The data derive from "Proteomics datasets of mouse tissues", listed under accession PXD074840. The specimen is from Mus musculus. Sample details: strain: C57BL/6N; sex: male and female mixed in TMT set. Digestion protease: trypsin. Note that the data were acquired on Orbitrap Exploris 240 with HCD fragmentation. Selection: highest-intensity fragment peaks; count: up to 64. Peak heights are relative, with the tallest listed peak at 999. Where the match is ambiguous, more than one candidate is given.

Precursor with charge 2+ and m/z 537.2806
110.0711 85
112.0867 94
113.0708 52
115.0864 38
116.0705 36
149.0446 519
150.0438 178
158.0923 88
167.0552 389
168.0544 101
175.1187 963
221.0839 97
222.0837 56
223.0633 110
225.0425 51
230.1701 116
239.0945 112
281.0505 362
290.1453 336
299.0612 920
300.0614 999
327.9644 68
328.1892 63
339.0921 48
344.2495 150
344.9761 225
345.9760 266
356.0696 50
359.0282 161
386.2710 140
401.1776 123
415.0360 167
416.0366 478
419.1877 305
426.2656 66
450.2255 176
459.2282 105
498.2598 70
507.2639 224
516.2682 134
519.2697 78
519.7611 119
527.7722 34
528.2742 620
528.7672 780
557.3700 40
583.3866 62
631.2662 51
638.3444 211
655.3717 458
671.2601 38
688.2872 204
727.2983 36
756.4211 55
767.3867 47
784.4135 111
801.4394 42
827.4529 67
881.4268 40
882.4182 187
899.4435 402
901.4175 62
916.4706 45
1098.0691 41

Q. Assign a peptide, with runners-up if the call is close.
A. (+229.16)-RGPDEDR [secure, 98%]

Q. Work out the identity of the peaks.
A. y1 (175.1187); y2 (290.1453); y3 (419.1877); y5 (631.2662); y6 (688.2872); b1 (386.2710); b4 (655.3717); b4++ (328.1892); b5 (784.4135); b6 (899.4435); b6++ (450.2255); y1-NH3 (158.0923); y3-H2O (401.1776); y6-NH3 (671.2601); b2-NH3 (426.2656); b4-NH3 (638.3444); b5-NH3 (767.3867); b6-H2O (881.4268); b6-NH3 (882.4182); a5 (756.4211); parent-H2O++ (528.2742); parent-NH3++ (528.7672); imm. R-NH3 (112.0867); tag ion (230.1701)

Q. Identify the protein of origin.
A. Eukaryotic translation initiation factor 3 subunit A (Eif3a, P23116), residues 970 to 976.

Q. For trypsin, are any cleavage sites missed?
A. The enzyme failed to cut after R1, giving a count of 1.

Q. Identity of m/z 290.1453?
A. Identity of m/z 290.1453: y2 - the last 2 residues (DR), charge 1+.

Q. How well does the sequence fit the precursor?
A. The error is +0.2 ppm relative to the theoretical m/z of 537.2805.